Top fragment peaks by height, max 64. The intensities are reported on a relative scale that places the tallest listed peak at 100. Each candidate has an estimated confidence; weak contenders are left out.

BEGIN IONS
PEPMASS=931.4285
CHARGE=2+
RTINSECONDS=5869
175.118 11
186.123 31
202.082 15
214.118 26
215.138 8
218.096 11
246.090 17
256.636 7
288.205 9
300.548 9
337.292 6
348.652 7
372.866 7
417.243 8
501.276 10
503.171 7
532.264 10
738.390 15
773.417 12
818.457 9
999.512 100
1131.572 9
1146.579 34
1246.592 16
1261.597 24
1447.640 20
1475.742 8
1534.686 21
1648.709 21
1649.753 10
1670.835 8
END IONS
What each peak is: y1 = 175.118, a2 = 186.123, int. NS = 202.082, b2 = 214.118, y2 = 288.205, y3 = 417.243, y4 = 532.264, y6 = 773.417, y8 = 999.512, y9 = 1146.579, y10 = 1261.597, y13 = 1534.686
Assignment: NVNSGEDFPEQLDELR
Chance of being right: 99%
Other candidates: none close
Molecular formula: C78H120N22O31
Theoretical neutral mass: 1860.8490 Da
Explained intensity: 60%
Backbone bonds with an ion: 10 of 15
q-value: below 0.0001
From protein: Alkanal monooxygenase (BATR1942_14975, A0ABN3ZI04)
Residues: 130-145
Measured neutral mass: 1860.842 Da
Residues the ladder does not order: N1-V2, S4-E6, P9-E10, Q11-L12

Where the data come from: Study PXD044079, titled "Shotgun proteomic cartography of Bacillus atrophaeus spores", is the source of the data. The origin of the sample is Bacillus atrophaeus ATCC 9372. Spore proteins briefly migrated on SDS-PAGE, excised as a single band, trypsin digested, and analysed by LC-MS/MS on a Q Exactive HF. The sample: strain: ATCC 9372; material: spores; extract: SDS-PAGE single band, trypsin digest. Digestion was done with trypsin. Mass spectrometer: Q Exactive HF.